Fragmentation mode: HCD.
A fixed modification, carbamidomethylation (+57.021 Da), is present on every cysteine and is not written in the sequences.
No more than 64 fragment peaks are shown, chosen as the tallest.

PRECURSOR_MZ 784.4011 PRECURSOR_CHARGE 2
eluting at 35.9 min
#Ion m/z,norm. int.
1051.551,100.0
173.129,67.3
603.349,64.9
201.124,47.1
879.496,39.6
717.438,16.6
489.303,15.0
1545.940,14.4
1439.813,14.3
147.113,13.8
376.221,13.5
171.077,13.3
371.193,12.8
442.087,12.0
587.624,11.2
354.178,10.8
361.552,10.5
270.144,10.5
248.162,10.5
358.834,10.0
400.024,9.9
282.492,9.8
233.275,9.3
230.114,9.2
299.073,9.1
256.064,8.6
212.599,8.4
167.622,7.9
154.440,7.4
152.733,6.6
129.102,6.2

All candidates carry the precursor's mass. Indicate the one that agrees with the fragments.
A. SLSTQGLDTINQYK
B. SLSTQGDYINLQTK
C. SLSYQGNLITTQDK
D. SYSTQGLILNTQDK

SLSTQGDYINLQTK, labeled B. Count of matched b and y ions: 3 for A, 8 for B, 2 for C and 1 for D.

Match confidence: 99%
Fragment ions:
y1-H2O: 129.102
y1: 147.113
a2: 173.129
b2: 201.124
internal TQ: 230.114
y2: 248.162
b3-H2O: 270.144
b4-H2O: 371.193
y3: 376.221
y4: 489.303
y5: 603.349
y7: 879.496
y9: 1051.551